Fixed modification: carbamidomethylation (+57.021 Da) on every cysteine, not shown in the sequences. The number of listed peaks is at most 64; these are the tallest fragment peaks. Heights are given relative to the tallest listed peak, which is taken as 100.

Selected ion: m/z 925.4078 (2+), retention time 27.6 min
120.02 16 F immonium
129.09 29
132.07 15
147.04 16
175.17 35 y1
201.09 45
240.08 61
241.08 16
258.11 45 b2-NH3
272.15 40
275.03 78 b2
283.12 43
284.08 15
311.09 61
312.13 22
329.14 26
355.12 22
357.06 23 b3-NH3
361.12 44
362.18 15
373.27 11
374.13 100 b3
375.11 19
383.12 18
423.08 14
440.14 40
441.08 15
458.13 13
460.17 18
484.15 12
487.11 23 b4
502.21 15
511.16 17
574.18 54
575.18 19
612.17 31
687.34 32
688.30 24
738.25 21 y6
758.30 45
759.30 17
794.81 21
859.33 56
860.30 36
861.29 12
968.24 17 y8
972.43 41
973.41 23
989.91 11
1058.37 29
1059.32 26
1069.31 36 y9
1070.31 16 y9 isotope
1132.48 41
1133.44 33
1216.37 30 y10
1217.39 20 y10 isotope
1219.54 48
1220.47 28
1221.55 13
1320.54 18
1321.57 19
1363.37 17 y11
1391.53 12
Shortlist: {"NCVIFFTDDYEAAER": "high, 99%"}
PTMs: only the fixed ones; Chemical formula: C81H116N20O28S; Source protein: Nuclear RNA export factor 1 (sbr, Q9U1H9); Protein's organism: Drosophila melanogaster; Observed mass: 1848.801 Da

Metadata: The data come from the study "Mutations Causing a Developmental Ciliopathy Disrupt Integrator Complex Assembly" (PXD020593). The study's record names Drosophila melanogaster and Homo sapiens. Nuclear extracts, anti-FLAG agarose immunoprecipitation, S-Trap digestion with trypsin; nanoLC-MS/MS on C18 PepMap column, Orbitrap Fusion, positive mode top-speed DDA with ion-trap CID MS/MS, label free. Sample conditions: strain: S2. The peptides come from proteins digested with trypsin. MS/MS acquired on Orbitrap Fusion. Fragment masses are of low resolution, good to about 0.5 m/z.